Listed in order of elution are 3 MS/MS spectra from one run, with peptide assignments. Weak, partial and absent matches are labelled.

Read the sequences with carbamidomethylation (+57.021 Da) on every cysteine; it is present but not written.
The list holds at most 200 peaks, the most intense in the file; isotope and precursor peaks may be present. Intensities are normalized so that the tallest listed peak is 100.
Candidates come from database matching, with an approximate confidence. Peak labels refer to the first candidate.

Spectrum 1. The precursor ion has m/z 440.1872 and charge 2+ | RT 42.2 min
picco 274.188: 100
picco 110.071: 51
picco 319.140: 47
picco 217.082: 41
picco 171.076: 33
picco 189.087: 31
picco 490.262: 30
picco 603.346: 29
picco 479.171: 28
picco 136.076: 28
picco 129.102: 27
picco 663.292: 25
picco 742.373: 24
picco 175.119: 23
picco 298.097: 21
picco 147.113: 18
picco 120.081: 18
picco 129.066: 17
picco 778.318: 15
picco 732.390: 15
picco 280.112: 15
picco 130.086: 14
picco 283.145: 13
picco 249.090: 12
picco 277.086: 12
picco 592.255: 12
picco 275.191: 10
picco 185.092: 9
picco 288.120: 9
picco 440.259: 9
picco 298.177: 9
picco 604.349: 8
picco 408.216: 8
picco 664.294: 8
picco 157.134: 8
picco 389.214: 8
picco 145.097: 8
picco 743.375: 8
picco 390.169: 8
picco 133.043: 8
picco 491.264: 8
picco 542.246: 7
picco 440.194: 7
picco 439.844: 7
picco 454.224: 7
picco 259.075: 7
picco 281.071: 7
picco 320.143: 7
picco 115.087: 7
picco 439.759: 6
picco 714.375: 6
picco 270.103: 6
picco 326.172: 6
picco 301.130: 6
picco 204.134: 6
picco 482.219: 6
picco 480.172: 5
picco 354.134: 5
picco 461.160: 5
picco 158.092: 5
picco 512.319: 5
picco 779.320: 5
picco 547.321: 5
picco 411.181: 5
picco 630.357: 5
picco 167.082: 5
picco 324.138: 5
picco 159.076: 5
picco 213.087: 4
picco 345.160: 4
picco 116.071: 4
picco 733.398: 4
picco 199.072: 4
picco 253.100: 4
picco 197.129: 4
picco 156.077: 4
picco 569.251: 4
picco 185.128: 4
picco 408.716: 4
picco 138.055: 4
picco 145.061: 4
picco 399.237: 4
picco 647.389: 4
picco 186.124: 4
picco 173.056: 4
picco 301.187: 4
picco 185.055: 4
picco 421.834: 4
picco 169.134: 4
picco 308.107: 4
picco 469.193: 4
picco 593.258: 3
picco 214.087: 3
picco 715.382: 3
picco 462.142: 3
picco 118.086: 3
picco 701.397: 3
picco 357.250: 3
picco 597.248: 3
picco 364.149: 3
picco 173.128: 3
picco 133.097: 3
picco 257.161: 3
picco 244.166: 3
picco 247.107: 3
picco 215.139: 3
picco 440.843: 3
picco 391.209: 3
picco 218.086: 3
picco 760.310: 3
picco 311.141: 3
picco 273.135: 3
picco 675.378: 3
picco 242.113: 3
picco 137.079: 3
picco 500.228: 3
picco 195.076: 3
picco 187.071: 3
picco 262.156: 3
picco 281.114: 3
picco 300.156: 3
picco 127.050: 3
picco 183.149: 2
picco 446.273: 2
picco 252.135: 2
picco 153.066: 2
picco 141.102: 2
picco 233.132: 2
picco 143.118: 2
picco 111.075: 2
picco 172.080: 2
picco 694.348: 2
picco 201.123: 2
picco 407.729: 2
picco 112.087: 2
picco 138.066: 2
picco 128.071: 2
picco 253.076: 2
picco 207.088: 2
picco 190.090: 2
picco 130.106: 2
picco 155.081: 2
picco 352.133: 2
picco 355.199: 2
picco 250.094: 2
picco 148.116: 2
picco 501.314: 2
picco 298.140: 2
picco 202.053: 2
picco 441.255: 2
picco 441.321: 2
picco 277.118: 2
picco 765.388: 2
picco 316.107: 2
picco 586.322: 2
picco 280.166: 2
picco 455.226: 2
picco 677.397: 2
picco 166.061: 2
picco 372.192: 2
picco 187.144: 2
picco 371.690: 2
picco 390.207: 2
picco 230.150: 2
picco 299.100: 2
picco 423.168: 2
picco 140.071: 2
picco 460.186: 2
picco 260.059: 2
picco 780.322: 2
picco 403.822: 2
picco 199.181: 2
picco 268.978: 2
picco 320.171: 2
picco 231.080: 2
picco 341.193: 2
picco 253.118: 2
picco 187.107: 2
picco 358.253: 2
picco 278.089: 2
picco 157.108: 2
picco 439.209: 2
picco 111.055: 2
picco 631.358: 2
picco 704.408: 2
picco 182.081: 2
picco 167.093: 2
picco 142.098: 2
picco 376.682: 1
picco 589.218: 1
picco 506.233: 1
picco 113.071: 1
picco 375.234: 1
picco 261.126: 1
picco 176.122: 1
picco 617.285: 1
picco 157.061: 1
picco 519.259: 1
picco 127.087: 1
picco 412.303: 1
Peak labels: -
Suggested sequence: no peptide assigned
Seems to contain ions of: M(ox)EITDVR (2+), giving y1 175.119, y2 274.188, b2 277.086, y3 389.214, b3 390.169, y4 490.262, y5 603.346, y6 732.390

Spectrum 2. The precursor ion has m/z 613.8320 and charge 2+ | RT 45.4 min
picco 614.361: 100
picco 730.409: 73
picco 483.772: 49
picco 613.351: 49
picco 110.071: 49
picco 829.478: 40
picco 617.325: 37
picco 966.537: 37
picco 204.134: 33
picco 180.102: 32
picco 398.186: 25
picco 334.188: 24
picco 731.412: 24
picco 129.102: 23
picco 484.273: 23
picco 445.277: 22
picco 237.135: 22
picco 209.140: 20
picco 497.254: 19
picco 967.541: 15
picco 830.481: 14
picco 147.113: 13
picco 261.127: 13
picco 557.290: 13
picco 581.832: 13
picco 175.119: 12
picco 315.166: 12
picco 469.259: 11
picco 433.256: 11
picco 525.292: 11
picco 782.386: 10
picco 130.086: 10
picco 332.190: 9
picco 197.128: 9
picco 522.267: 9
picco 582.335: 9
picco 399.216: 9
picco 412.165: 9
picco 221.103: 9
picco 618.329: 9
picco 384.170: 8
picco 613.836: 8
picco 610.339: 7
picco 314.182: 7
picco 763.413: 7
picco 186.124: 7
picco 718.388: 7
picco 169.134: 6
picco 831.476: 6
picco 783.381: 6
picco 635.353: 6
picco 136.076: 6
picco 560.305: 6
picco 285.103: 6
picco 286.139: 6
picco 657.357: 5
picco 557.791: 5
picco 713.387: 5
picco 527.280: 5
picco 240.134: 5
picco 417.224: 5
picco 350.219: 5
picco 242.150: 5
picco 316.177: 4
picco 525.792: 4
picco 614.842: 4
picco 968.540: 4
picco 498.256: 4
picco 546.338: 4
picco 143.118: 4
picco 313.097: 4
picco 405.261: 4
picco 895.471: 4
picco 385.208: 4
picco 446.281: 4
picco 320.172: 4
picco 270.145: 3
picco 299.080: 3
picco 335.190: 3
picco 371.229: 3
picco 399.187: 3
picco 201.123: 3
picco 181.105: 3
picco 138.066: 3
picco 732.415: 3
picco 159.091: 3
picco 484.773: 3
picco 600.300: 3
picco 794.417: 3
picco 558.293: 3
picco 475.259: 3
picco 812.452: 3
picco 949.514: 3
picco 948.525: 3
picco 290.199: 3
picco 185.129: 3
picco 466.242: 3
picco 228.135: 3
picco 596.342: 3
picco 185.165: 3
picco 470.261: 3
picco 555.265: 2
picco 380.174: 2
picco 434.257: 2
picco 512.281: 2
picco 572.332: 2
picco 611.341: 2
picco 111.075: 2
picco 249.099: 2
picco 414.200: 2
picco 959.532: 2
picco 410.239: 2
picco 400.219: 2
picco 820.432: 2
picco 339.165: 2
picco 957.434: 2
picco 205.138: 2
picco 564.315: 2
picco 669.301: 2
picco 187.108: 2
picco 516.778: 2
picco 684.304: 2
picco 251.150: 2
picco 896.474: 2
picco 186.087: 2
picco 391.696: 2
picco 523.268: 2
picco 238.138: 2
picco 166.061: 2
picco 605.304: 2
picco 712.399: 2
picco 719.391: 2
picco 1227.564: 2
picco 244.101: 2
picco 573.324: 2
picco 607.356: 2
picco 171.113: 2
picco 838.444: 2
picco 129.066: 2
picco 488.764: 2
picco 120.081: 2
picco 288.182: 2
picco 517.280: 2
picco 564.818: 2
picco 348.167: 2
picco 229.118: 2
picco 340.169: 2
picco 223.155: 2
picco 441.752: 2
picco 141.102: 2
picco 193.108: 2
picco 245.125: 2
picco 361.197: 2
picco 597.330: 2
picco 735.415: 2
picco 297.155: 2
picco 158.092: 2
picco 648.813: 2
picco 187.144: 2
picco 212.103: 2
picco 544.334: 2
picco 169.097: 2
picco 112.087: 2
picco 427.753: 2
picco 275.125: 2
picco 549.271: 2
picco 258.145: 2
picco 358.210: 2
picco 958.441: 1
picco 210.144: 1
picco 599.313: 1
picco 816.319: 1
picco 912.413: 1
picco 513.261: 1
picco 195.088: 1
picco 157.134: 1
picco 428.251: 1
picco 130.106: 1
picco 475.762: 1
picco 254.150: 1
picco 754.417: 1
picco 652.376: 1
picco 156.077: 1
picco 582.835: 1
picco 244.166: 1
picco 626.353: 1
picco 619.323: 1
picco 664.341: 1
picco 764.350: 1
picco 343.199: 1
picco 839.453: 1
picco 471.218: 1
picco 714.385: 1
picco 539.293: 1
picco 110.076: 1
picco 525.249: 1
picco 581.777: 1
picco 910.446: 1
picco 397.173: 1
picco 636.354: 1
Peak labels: {"147.113": "y1", "204.134": "y2", "332.190": "y3", "445.277": "y4", "560.305": "y5", "617.325": "y6", "730.409": "y7", "829.478": "y8", "966.537": "y9", "483.772": "y9^2+", "557.290": "y10^2+", "261.127": "b2", "398.186": "b3", "497.254": "b4", "610.339": "b5", "334.188": "b6^2+", "782.386": "b7", "391.696": "b7^2+", "895.471": "b8", "129.102": "y1-18", "130.086": "y1-17", "186.124": "y2-18", "187.108": "y2-17", "314.182": "y3-18", "315.166": "y3-17", "599.313": "y6-18", "600.300": "y6-17", "712.399": "y7-18", "713.387": "y7-17", "812.452": "y8-17", "948.525": "y9-18", "949.514": "y9-17", "475.259": "y9-17^2+", "525.292": "y10-64^2+", "197.128": "b2-64", "380.174": "b3-18", "433.256": "b4-64", "546.338": "b5-64", "718.388": "b7-64", "831.476": "b8-64", "959.532": "b9-64", "469.259": "a4", "581.832": "parent-64^2+", "613.836": "parent^2+", "143.118": "int IG-28", "158.092": "int QG-28", "171.113": "int IG", "186.087": "int QG", "201.123": "int DL-28", "209.140": "int HV-28", "229.118": "int DL", "237.135": "int HV", "242.150": "int LQ", "285.103": "int M(ox)H", "286.139": "int IGD", "350.219": "int HVI", "384.170": "int M(ox)HV", "385.208": "int VIGD", "414.200": "int GDLQ", "110.071": "immonium H", "111.075": "immonium H isotope", "130.106": "y1-18 isotope", "205.138": "y2 isotope", "210.144": "int HV-28 isotope", "238.138": "int HV isotope", "399.187": "b3 isotope", "434.257": "b4-64 isotope", "446.281": "y4 isotope", "470.261": "a4 isotope", "475.762": "y9-17^2+ isotope", "484.273": "y9^2+ isotope", "484.773": "y9^2+ 2nd isotope", "498.256": "b4 isotope", "525.792": "y10-64^2+ isotope", "557.791": "y10^2+ isotope", "558.293": "y10^2+ 2nd isotope", "582.335": "parent-64^2+ isotope", "582.835": "parent-64^2+ 2nd isotope", "611.341": "b5 isotope", "618.329": "y6 isotope", "714.385": "y7-17 isotope", "719.391": "b7-64 isotope", "731.412": "y7 isotope", "732.415": "y7 2nd isotope", "830.481": "y8 isotope", "896.474": "b8 isotope", "967.541": "y9 isotope", "968.540": "y9 2nd isotope"}
Suggested sequence: IM(ox)HVIGDLQGK
Assignment confidence: 99%

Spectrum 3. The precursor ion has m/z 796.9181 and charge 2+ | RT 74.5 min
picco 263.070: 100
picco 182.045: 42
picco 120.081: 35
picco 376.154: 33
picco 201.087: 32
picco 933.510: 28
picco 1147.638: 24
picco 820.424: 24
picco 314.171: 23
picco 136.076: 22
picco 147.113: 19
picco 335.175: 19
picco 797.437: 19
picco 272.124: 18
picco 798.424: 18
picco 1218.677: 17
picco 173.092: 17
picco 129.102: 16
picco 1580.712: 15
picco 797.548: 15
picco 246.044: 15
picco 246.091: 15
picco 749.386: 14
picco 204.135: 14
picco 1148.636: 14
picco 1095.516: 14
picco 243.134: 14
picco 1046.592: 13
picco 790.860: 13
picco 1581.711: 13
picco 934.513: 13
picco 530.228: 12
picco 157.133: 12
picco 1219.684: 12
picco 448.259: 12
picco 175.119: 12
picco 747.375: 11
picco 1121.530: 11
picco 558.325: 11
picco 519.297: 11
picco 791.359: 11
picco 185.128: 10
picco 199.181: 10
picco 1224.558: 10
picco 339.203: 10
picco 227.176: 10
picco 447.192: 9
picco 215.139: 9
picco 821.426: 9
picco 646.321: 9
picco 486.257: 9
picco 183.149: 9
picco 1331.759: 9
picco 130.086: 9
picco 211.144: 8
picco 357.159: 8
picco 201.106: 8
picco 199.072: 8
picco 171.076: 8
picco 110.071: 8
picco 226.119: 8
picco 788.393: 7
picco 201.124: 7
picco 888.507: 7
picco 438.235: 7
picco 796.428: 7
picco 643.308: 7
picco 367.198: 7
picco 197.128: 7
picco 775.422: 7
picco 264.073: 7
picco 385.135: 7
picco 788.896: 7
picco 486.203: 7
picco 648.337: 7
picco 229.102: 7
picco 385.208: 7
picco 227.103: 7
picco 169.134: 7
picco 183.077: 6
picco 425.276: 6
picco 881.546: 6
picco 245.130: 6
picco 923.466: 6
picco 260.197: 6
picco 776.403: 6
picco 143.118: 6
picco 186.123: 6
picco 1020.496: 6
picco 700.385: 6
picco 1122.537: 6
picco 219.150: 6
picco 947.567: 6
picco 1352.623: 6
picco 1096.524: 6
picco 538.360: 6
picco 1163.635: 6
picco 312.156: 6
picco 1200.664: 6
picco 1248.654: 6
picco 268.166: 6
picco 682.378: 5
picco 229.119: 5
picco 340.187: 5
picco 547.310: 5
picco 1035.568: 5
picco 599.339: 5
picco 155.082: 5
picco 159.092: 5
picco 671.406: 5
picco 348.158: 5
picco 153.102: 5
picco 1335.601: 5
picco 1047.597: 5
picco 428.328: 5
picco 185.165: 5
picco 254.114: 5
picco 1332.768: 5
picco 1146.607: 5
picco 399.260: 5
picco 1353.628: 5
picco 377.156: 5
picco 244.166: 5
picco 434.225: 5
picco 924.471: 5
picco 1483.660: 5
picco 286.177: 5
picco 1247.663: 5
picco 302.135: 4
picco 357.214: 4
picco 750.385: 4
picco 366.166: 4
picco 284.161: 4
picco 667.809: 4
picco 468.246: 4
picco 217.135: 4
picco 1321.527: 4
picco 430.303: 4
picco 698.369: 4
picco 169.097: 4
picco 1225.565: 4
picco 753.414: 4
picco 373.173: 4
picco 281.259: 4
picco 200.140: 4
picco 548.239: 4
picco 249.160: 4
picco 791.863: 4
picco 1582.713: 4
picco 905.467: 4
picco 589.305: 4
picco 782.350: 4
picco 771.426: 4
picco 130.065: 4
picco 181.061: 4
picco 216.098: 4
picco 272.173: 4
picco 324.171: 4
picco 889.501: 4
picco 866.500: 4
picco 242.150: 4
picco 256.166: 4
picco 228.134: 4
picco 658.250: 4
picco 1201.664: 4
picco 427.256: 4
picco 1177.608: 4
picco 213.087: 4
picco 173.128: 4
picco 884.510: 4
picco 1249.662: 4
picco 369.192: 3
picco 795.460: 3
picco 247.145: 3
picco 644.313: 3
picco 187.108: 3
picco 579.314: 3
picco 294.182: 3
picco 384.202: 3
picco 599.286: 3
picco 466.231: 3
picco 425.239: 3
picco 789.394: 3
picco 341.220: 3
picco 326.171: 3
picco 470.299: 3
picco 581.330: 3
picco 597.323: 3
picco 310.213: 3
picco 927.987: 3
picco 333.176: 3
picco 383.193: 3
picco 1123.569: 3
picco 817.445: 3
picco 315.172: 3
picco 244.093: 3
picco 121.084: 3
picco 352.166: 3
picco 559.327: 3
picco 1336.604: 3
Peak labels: -
Suggested sequence: no reliable match
Seems to contain ions of: DM(ox)IATLLATEALMGK (2+), giving y1 147.113, y2 204.135, b2 263.070, y3 335.175, b3 376.154, b4 447.192, y4 448.259, y5 519.297, b5 548.239, y6 648.337, y7 749.386, y8 820.424, y9 933.510, y10 1046.592, y11 1147.638, y12 1218.677, y13 1331.759

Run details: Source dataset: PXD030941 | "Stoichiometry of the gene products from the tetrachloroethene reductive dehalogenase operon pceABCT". Sample from Dehalobacter restrictus. Proteolytic enzyme: trypsin. The instrument in this experiment was Orbitrap Exploris 480; ions were fragmented by HCD.